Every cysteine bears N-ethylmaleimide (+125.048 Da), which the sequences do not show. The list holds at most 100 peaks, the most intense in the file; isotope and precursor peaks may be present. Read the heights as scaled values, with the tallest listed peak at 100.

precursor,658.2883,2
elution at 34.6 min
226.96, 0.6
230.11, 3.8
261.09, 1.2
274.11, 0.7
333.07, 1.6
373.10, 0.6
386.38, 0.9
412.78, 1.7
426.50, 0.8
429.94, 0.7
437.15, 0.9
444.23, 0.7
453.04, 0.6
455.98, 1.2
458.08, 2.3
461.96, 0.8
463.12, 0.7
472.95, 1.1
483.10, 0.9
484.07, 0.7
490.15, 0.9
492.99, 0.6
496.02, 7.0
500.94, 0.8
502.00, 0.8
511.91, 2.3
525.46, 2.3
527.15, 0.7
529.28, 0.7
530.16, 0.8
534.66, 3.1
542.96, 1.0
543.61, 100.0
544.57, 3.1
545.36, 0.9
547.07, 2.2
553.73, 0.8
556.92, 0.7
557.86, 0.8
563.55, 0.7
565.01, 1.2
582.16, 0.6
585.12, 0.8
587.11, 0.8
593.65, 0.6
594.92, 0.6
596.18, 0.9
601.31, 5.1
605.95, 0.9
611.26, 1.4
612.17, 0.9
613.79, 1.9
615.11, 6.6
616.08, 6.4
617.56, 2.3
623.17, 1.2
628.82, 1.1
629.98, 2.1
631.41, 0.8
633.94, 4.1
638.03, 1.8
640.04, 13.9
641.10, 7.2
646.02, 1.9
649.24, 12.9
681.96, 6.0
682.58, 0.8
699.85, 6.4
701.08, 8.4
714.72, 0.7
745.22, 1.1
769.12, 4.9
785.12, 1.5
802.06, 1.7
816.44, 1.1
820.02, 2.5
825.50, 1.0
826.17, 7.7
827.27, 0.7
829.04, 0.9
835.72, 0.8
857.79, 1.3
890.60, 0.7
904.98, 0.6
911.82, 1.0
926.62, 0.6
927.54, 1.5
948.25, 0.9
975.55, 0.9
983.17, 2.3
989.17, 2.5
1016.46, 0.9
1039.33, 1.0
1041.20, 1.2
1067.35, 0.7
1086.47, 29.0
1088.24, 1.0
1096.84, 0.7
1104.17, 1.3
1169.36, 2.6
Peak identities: 496.02 is y4; 681.96 is y5 +W; 769.12 is y6 +S; 826.17 is y7 +G; 989.17 is y8 +Y; 1086.47 is y9 +P; 543.61 is y9^2; 601.31 is y10^2 +D; 547.07 is b5; 633.94 is b6 +S; 820.02 is b7 +W; 983.17 is b8 +Y; 534.66 is y9-H2O^2; 649.24 is parent-H2O^2; 827.27 is y7 M+1
Top candidate: NDPYGSWYTGR (almost certain)
Formula: C59H78N16O19
Calculated mass: 1314.5629 Da
Stretches of unproven order: T9-R11

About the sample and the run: Cleavage enzyme: trypsin. Note that the data were acquired on Orbitrap Fusion Lumos with CID fragmentation. Fragment tolerance: 0.5 m/z.